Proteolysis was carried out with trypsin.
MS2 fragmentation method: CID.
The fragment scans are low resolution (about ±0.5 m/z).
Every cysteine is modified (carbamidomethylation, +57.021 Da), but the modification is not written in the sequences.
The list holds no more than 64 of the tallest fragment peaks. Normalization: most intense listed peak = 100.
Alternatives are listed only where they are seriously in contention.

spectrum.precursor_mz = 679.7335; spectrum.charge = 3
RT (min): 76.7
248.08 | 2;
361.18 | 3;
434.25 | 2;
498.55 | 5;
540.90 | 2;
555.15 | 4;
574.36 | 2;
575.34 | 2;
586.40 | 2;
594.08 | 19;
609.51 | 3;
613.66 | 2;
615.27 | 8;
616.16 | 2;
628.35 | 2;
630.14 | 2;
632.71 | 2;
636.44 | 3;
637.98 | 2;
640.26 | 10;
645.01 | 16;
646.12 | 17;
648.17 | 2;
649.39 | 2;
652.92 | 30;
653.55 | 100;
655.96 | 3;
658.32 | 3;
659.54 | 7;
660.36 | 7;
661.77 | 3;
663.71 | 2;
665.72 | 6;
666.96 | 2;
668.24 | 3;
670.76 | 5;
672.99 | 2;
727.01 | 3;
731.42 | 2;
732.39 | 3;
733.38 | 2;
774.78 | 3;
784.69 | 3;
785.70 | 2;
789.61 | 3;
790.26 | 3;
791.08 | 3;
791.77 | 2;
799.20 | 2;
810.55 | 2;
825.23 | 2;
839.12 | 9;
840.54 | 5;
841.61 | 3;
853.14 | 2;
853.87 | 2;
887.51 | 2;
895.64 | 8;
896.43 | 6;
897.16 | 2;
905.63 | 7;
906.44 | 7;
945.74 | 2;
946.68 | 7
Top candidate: RELQNLIGAINQLNVLTK
ID confidence: 90%
Alternatives: n/a
Chemical formula: C89H157N27O27
Monoisotopic mass: 2036.1742 Da
Mass error: +2.2 ppm
Share of listed intensity explained: 7%
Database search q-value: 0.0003
Residues whose order the peaks leave open: R1-L13, T17-K18
Peak identities:
248.08 | 2 "?";
361.18 | 3 "y3";
434.25 | 2 "?";
498.55 | 5 "?";
540.90 | 2 "?";
555.15 | 4 "?";
574.36 | 2 "?";
575.34 | 2 "?";
586.40 | 2 "?";
594.08 | 19 "?";
609.51 | 3 "?";
613.66 | 2 "?";
615.27 | 8 "?";
616.16 | 2 "?";
628.35 | 2 "?";
630.14 | 2 "?";
632.71 | 2 "?";
636.44 | 3 "?";
637.98 | 2 "?";
640.26 | 10 "?";
645.01 | 16 "?";
646.12 | 17 "?";
648.17 | 2 "?";
649.39 | 2 "?";
652.92 | 30 "?";
653.55 | 100 "?";
655.96 | 3 "?";
658.32 | 3 "?";
659.54 | 7 "?";
660.36 | 7 "?";
661.77 | 3 "?";
663.71 | 2 "?";
665.72 | 6 "?";
666.96 | 2 "?";
668.24 | 3 "?";
670.76 | 5 "?";
672.99 | 2 "?";
727.01 | 3 "?";
731.42 | 2 "?";
732.39 | 3 "b13++";
733.38 | 2 "?";
774.78 | 3 "?";
784.69 | 3 "?";
785.70 | 2 "?";
789.61 | 3 "b14++";
790.26 | 3 "?";
791.08 | 3 "?";
791.77 | 2 "?";
799.20 | 2 "?";
810.55 | 2 "?";
825.23 | 2 "?";
839.12 | 9 "b15++";
840.54 | 5 "?";
841.61 | 3 "?";
853.14 | 2 "?";
853.87 | 2 "?";
887.51 | 2 "?";
895.64 | 8 "b16++";
896.43 | 6 "?";
897.16 | 2 "?";
905.63 | 7 "?";
906.44 | 7 "?";
945.74 | 2 "?";
946.68 | 7 "?"